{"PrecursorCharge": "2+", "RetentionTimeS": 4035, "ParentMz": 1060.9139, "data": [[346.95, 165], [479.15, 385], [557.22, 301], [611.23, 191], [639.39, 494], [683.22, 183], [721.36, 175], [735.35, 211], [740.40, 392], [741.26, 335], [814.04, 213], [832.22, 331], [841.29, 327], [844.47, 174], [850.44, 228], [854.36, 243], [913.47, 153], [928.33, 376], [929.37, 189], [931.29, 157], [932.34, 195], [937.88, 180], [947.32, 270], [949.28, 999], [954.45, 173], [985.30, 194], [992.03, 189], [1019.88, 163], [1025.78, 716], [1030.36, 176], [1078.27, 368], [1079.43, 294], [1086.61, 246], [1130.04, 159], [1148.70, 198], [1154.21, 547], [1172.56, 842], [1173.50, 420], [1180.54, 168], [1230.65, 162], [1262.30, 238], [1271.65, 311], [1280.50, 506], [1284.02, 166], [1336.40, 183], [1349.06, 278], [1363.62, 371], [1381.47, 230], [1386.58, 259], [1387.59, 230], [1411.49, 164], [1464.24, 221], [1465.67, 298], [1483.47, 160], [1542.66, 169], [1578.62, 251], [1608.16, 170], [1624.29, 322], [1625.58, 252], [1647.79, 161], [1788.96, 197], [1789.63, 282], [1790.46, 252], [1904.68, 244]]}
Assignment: [Formyl]-SLGEC[Carbamidomethyl]C[Carbamidomethyl]DVEDSTTC[Carbamidomethyl]FNAK (85%) / S[Formyl]LGEC[Carbamidomethyl]C[Carbamidomethyl]DVEDSTTC[Carbamidomethyl]FNAK (5%)
Mods: formylation on the N-terminus, carbamidomethylation on C5, carbamidomethylation on C6 and carbamidomethylation on C14 | Chemical formula: C83H129N23O36S3 | Monoisotopic mass: 2119.8133 Da | Matched intensity: 51% | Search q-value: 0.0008 | Protein's organism: Homo sapiens | Neutral mass: 2119.813 Da | Order taken from the database: S1-C6, N16-K18
Ion assignments, assuming the first: y(4) (479.15), y(5) (639.39), y(6) (740.40), y(7) (841.29), y(8) (928.33), y(10) (1172.56), y(11) (1271.65), y(12) (1386.58), b(6) (735.35), b(7) (850.44), b(8) (949.28), b(9) (1078.27), b(11) (1280.50), b(12) (1381.47), b(15) (1789.63), b(5)-H2O (557.22), b(7)-H2O (832.22), b(8)-H2O (931.29), b(11)-H2O (1262.30), b(12)-H2O (1363.62), y(8) iso1 (929.37), b(9) iso1 (1079.43), y(10) iso1 (1173.50), y(12) iso1 (1387.59), b(15) iso1 (1790.46)

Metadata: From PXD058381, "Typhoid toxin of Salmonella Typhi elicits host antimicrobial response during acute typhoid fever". The sample originates from Homo sapiens. Sample details: material: blood plasma, immunodepleted of 14 abundant proteins. The sample was digested using trypsin. Instrument: LTQ Orbitrap Elite; fragmentation: CID. Expect fragment mass errors of up to 0.5 m/z.